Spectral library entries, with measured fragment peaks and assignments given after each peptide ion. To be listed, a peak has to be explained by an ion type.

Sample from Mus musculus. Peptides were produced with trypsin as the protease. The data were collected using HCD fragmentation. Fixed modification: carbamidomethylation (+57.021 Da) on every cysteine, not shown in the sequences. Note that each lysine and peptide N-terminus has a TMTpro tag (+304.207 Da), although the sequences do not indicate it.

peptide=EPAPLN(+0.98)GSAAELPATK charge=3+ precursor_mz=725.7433
305.214 8 intact tag
326.171 18 PLN(+0.98) internal
360.733 12 y4++
383.192 7 PLN(+0.98)G internal
434.257 19 b1
451.320 73 y1
552.368 21 y2
602.347 71 b3
623.405 9 y3
720.458 100 y4
812.484 12 b5
833.541 6 y5
927.510 13 b6
984.532 5 b7
1071.562 6 b8
1142.596 6 b9
1342.682 11 b11
1455.768 5 b12
1456.772 5 b12 isotope
Match confidence: 99%

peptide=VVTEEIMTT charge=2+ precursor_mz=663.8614
120.065 4 y1
203.102 10 y2-H2O
205.100 4 MT-CO internal
213.087 2 TE-H2O internal
221.113 12 y2
231.097 3 TE internal
233.095 9 MT internal
241.082 2 EE-H2O internal
259.092 5 EE internal
334.143 7 y3-H2O
342.129 1 TEE-H2O internal
352.154 1 y3
360.139 3 TEE internal
376.288 2 a1
404.283 8 b1
503.351 11 b2
586.387 3 b3-H2O
604.399 10 b3
654.856 2 precursor-H2O++
705.447 2 a4
715.431 2 b4-H2O
733.441 24 b4
834.489 4 a5
862.484 100 b5
947.573 4 a6
957.561 2 b6-H2O
975.568 43 b6
1078.611 1 a7
1106.608 12 b7
Match confidence: 99%

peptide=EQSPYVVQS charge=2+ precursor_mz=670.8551
136.075 2 immonium Y
171.149 4 VV-CO internal
199.144 3 VV internal
216.098 32 y2-H2O
217.082 22 y2-NH3
228.134 18 VQ internal
233.128 12 PY-CO internal
234.108 14 y2
261.123 6 PY internal
305.214 2 intact tag
315.166 5 y3-H2O
316.150 3 y3-NH3
333.176 5 y3
360.191 4 PYV internal
406.262 2 a1
434.256 11 b1
562.315 15 b2
621.351 4 a3
631.336 25 b3-H2O
649.347 59 b3
661.842 6 precursor-H2O++
746.398 2 b4
881.467 15 a5
909.462 100 b5
980.536 15 a6
1008.531 69 b6
1079.598 2 a7
1107.599 26 b7
Match confidence: 99%